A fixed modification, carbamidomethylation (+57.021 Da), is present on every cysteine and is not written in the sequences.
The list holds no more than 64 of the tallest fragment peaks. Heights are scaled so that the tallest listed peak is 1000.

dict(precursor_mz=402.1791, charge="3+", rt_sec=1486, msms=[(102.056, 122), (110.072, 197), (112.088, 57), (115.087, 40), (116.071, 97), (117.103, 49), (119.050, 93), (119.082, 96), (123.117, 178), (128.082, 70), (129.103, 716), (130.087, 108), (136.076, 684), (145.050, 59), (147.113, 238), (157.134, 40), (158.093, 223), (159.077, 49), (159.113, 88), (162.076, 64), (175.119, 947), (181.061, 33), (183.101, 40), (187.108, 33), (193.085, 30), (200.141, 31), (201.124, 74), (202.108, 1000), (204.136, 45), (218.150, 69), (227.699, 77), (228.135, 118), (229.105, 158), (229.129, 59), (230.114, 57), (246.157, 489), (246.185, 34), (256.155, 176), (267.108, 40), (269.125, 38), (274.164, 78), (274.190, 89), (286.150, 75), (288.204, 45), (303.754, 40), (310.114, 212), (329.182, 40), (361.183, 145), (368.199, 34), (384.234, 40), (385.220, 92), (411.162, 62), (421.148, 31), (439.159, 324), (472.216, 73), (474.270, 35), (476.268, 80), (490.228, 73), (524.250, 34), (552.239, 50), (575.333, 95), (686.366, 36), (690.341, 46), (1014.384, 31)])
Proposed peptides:
* DGHEIYEDAR: 0.99
Precursor error: -0.1 ppm
Explained intensity: 44%
Bonds covered: 7 of 9
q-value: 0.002
Protein match: Protein Obscurin (Obsc, A8DYP0)
Protein positions: 1730-1739
Species: Drosophila melanogaster
Neutral mass: 1203.515 Da
Peaks accounted for:
* 102.06 = E immonium
* 110.07 = H immonium
* 112.09 = R-NH3 immonium
* 136.08 = Y immonium
* 158.09 = y1-NH3
* 175.12 = y1
* 229.13 = y2-NH3
* 246.16 = y2
* 267.11 = int(HE)
* 310.11 = b3
* 361.18 = y3
* 411.16 = a4
* 421.15 = b4-H2O
* 439.16 = b4
* 472.22 = y4-H2O
* 490.23 = y4
* 524.25 = a5
* 552.24 = b5

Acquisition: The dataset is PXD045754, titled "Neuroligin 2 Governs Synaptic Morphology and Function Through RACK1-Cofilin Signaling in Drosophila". Taxon: Drosophila melanogaster. Experimental condition: extract: affinity pull-down. Proteins were digested with trypsin. Setup: Q Exactive, HCD.